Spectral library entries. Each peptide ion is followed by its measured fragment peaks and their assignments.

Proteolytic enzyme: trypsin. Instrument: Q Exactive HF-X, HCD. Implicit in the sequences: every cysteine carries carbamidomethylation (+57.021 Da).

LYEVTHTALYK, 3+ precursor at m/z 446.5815
• [102.057, 4] <immonium E>
• [104.055, 6]
• [110.073, 9] <immonium H>
• [119.051, 3]
• [120.083, 4]
• [129.104, 29] <y1-H2O+>
• [130.088, 16] <y1-NH3+>
• [136.065, 3]
• [136.078, 100] <immonium Y>
• [143.120, 19]
• [147.115, 29] <y1+>
• [157.099, 4]
• [157.136, 3] <int(AL-CO)>
• [169.136, 5]
• [171.115, 10]
• [175.122, 8]
• [183.116, 5] <int(VT-H2O)>
• [185.131, 3] <int(AL)>
• [185.168, 5]
• [187.147, 5]
• [201.126, 27] <int(VT)>
• [202.056, 3]
• [215.142, 2]
• [217.140, 37]
• [229.122, 7] <int(EV)>
• [230.085, 4]
• [233.136, 11]
• [239.117, 5] <int(TH)>
• [245.136, 11]
• [249.163, 44] <a2+>
• [260.201, 7]
• [261.132, 3]
• [265.122, 18] <int(YE-CO)>
• [272.164, 3]
• [274.190, 3]
• [277.159, 7] <b2+>
• [293.118, 24] <int(YE)>
• [310.181, 14] <y2+>
• [319.115, 9]
• [336.138, 3]
• [357.707, 2] <y6-H2O++>
• [366.711, 9] <y6++>
• [373.226, 3]
• [376.226, 3]
• [385.094, 5]
• [387.277, 5]
• [402.207, 3]
• [402.707, 6]
• [408.231, 5] <y7-H2O++>
• [414.751, 5]
• [417.235, 12] <y7++>
• [418.186, 8]
• [423.264, 3] <y3+>
• [429.257, 3]
• [437.263, 3]
• [437.755, 3]
• [444.259, 3]
• [462.265, 2]
• [466.770, 8] <y8++>
• [467.279, 4]
• [494.305, 6] <y4+>
• [507.268, 10]
• [513.282, 5]
• [522.288, 22] <y9-H2O++>
• [524.290, 4]
• [531.293, 11] <y9++>
• [534.349, 10]
• [535.238, 5]
• [536.220, 6]
• [561.331, 3]
• [575.314, 3]
• [591.332, 3]
• [592.341, 5]
• [595.355, 13] <y5+>
• [603.824, 3] <y10-H2O++>
• [604.315, 3] <y10-NH3++>
• [612.825, 11] <y10++>
• [620.353, 4]
• [621.304, 4]
• [632.374, 9]
• [639.315, 3]
• [648.323, 17]
• [649.309, 23]
• [663.299, 5]
• [679.396, 2]
• [706.371, 3]
• [707.350, 6]
• [721.396, 9]
• [732.416, 11] <y6+>
• [734.398, 6]
• [752.407, 4]
• [762.388, 4]
• [777.409, 3]
• [778.402, 8]
• [815.455, 2] <y7-H2O+>
• [833.464, 18] <y7+>
• [897.460, 3] <b8-H2O+>
• [915.474, 5] <b8+>
• [932.533, 9] <y8+>
• [1061.572, 2] <y9+>
Est. probability: 0.99

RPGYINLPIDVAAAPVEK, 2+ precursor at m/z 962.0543
• [106.891, 8]
• [106.947, 11]
• [106.956, 2]
• [107.003, 5]
• [120.083, 3]
• [129.104, 9] <y1-H2O+>
• [130.088, 5] <y1-NH3+>
• [131.072, 4]
• [133.088, 54]
• [147.115, 11] <y1+>
• [157.111, 2]
• [169.136, 6] <int(PV-CO)>
• [175.099, 3]
• [177.115, 17]
• [197.131, 9] <int(PV)>
• [221.141, 3]
• [226.158, 21]
• [227.159, 2]
• [237.138, 2] <b2-NH3+>
• [240.137, 5] <int(AAP)>
• [254.165, 8] <b2+>
• [258.148, 13] <y2-H2O+>
• [260.201, 2]
• [268.169, 2] <int(APV)>
• [276.160, 21] <y2+>
• [317.223, 5]
• [326.175, 19] <int(PID)>
• [344.187, 3]
• [348.198, 3]
• [373.229, 2]
• [375.227, 2] <y3+>
• [397.210, 4]
• [418.272, 10]
• [454.272, 5] <y4-H2O+>
• [472.283, 100] <y4+>
• [502.272, 2]
• [525.315, 2] <y5-H2O+>
• [543.322, 20] <y5+>
• [547.320, 5]
• [555.301, 4]
• [570.322, 12] <b10++>
• [573.312, 3]
• [614.360, 9] <y6+>
• [617.301, 3]
• [619.856, 12] <b11++>
• [635.395, 2]
• [655.376, 19] <b12++>
• [660.404, 6]
• [684.350, 2] <b6-NH3+>
• [685.406, 6]
• [690.896, 10] <b13++>
• [691.395, 10] <b13++ iso1>
• [701.380, 2] <b6+>
• [702.362, 3]
• [726.414, 6] <b14++>
• [730.386, 6]
• [773.492, 3]
• [784.469, 10] <y8+>
• [786.487, 2]
• [799.368, 2]
• [814.470, 9] <b7+>
• [817.401, 5]
• [902.535, 2]
• [930.469, 2]
• [953.048, 7] <precursor-H2O++>
• [953.545, 13] <precursor-NH3++>
• [1003.581, 4]
• [1016.555, 2]
• [1017.523, 2]
• [1020.510, 2]
• [1024.639, 3]
• [1025.056, 15]
• [1025.557, 26]
• [1061.089, 2]
• [1107.598, 2]
• [1109.640, 3] <y11+>
• [1116.101, 9]
• [1116.593, 20]
• [1125.107, 17]
• [1125.598, 38]
• [1127.066, 3]
• [1139.636, 17] <b10+>
• [1220.701, 2] <b11-H2O+>
• [1232.699, 3]
• [1238.702, 4] <b11+>
• [1288.682, 5]
• [1309.750, 5] <b12+>
• [1319.724, 6]
• [1352.779, 3] <a13+>
• [1380.781, 12] <b13+>
• [1423.828, 8] <a14+>
• [1432.809, 3]
• [1433.804, 4] <b14-H2O+>
• [1445.786, 2]
• [1451.821, 39] <b14+>
• [1547.858, 2]
• [1548.836, 3]
• [1647.957, 3] <b16+>
• [1676.870, 2]
• [1824.944, 2]
Est. probability: 0.99

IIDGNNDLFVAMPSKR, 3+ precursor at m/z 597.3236
• [101.073, 5]
• [104.055, 4] <immonium M>
• [110.073, 6]
• [120.083, 39] <immonium F>
• [129.104, 20]
• [130.088, 3]
• [136.077, 4]
• [143.120, 4] <int(VA-CO)>
• [147.115, 8]
• [155.120, 3]
• [157.099, 3]
• [171.115, 4] <int(VA)>
• [173.131, 6]
• [175.092, 3]
• [175.121, 10] <y1+>
• [183.115, 3]
• [185.167, 2]
• [187.074, 3]
• [187.147, 10]
• [197.131, 3]
• [199.183, 74] <a2+>
• [200.143, 10]
• [201.126, 5] <int(ID-CO)>
• [202.085, 3] <int(ND-CO)>
• [215.142, 6]
• [223.158, 5]
• [225.127, 2]
• [227.179, 15] <b2+>
• [228.138, 4]
• [229.121, 4] <int(ID)>
• [230.081, 8] <int(ND)>
• [242.153, 7]
• [243.137, 4]
• [244.167, 5]
• [248.165, 12]
• [251.154, 4]
• [261.160, 3]
• [276.142, 4]
• [287.104, 3] <int(DGN)>
• [300.107, 3]
• [300.942, 9]
• [307.691, 3]
• [309.185, 100]
• [313.117, 4]
• [331.130, 3]
• [332.197, 3]
• [353.187, 9]
• [356.221, 6]
• [371.198, 21]
• [401.146, 3] <int(DGNN)>
• [418.971, 3]
• [426.204, 3]
• [445.280, 3]
• [458.282, 3]
• [466.275, 2]
• [476.275, 2]
• [481.139, 3]
• [482.122, 3]
• [484.286, 10]
• [487.231, 2]
• [487.306, 40] <y4+>
• [498.165, 3]
• [499.148, 6]
• [516.174, 7]
• [560.308, 2]
• [579.291, 3]
• [580.421, 3]
• [584.240, 3]
• [595.205, 2]
• [612.239, 4]
• [618.349, 15] <y5+>
• [629.259, 5]
• [642.379, 3]
• [672.367, 2]
• [689.386, 38] <y6+>
• [706.400, 9]
• [724.882, 7] <y13++>
• [725.386, 7] <y13++ iso1>
• [742.339, 3]
• [750.385, 7]
• [759.306, 4]
• [773.882, 5] <y14-NH3++>
• [774.403, 6]
• [776.333, 2]
• [782.395, 26] <y14++>
• [788.456, 25] <y7+>
• [805.462, 5]
• [825.461, 4]
• [830.433, 3]
• [838.940, 6] <y15++>
• [858.379, 2]
• [863.468, 5]
• [873.484, 3]
• [935.526, 26] <y8+>
• [942.585, 3]
• [964.519, 4]
• [979.495, 4]
• [1048.608, 8] <y9+>
• [1163.648, 4] <y10+>
• [1164.628, 2]
Est. probability: 0.99